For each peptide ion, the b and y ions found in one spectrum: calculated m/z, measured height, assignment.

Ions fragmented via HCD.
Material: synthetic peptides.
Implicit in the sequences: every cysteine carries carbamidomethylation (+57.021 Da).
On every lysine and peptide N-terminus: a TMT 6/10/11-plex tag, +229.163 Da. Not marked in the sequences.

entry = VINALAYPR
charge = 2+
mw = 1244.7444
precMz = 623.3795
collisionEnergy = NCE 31
Peak m/z,Relative intensity %,annotation
329.24,100,b1
811.52,78,b6
917.52,64,y8
627.40,43,b4
974.59,43,b7
272.17,34,y2
804.44,34,y7
175.12,33,y1
442.32,32,b2
740.49,30,b5
556.37,16,b3
690.39,14,y6
506.27,13,y4
619.36,12,y5
435.24,10,y3
$$$$

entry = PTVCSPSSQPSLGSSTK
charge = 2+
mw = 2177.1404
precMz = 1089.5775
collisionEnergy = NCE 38
Peak m/z,Relative intensity %,annotation
1005.58,100,y8
428.27,65,b2
687.37,56,b4
527.34,53,b3
708.41,50,y5
774.40,50,b5
376.28,45,y1
1173.58,33,b9
477.32,29,y2
564.36,25,y3
746.40,21,y13++
651.39,19,y4
1404.75,19,y12
821.49,16,y6
1045.52,16,b8
958.49,11,b7
908.53,7,y7
1220.67,7,y10
1491.79,6,y13
1651.82,6,y14
1133.64,5,y9
1357.66,5,b11
327.22,3,b1
1307.70,3,y11
1470.75,3,b12
503.29,2,y8++
1527.77,2,b13
1614.80,2,b14
$$$$

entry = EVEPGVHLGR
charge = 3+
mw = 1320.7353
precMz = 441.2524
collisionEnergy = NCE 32
Peak m/z,Relative intensity %,annotation
587.32,100,b3
482.28,76,y4
741.40,76,b5
241.65,55,y4++
345.22,49,y3
458.28,45,b2
368.22,35,y7++
638.37,34,y6
735.43,28,y7
359.21,27,b1
840.47,27,b6
232.14,17,y2
581.35,14,y5
175.12,11,y1
291.18,5,y5++
319.69,5,y6++
684.38,5,b4
489.27,4,b7++
864.47,2,y8
963.54,1,y9
$$$$

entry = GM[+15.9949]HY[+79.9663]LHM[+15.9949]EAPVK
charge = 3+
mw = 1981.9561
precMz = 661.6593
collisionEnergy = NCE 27
Peak m/z,Relative intensity %,annotation
706.29,100,b9++
572.40,90,y3
670.77,40,b8++
532.73,32,b6++
606.25,31,b7++
643.43,21,y4
772.48,16,y5
528.79,14,y7++
376.28,12,y1
919.51,10,y6
927.40,10,b5
460.26,7,y6++
475.34,5,y2
585.33,4,y8++
804.35,4,b11++
814.32,4,b4
1064.46,4,b6
$$$$

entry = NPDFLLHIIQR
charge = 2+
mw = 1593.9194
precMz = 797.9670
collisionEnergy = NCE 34
Peak m/z,Relative intensity %,annotation
344.21,100,b1
1251.72,79,y10
1039.64,54,y8
556.29,47,b3
533.80,46,b7++
175.12,32,y1
929.53,32,b6
816.45,22,b5
590.34,21,b8++
666.40,15,y5
626.36,14,y10++
1066.59,14,b7
779.49,13,y6
416.26,12,y3
703.36,11,b4
646.88,10,b9++
710.91,10,b10++
892.57,9,y7
1154.67,7,y9
1420.81,7,b10
529.35,6,y4
303.18,5,y2
1292.76,5,b9
$$$$

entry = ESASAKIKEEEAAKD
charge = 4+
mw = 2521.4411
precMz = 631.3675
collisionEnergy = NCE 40
Peak m/z,Relative intensity %,annotation
633.38,100,y4
630.70,85,b11+++
359.21,67,b1
587.68,67,b10+++
562.34,55,y3
544.67,54,b9+++
762.42,51,y5
516.81,45,b6++
491.30,44,y2
573.35,41,b7++
891.46,41,y6
722.09,37,y14+++
678.06,36,b13+++
689.38,34,y8++
654.38,32,b12+++
501.66,31,b8+++
446.24,30,b2
604.31,27,b4
745.93,27,y9++
1020.50,25,y7
669.40,16,y12+++
675.35,16,b5
981.06,15,b12++
1039.11,15,y13++
881.02,14,b10++
616.71,13,y10+++
693.08,12,y13+++
816.50,12,b9++
945.54,11,b11++
1016.58,11,b13++
640.39,9,y11+++
751.98,9,b8++
1032.61,8,b6
$$$$

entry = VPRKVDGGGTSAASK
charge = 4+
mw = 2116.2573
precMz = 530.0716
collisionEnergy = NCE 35
Peak m/z,Relative intensity %,annotation
463.31,100,y2
385.25,77,b6+++
528.65,71,b12+++
534.34,64,y3
504.97,50,b11+++
552.33,46,b13+++
376.28,35,y1
756.95,32,b11++
792.47,21,b12++
605.38,17,y4
577.38,13,b6++
964.53,13,y9
713.43,12,b10++
581.34,10,b14+++
475.96,8,b10+++
692.41,8,y5
793.46,7,y6
662.91,5,b9++
827.99,5,b13++
267.68,4,y3++
329.24,4,b1
442.27,4,b9+++
634.40,4,b8++
232.16,3,y2++
$$$$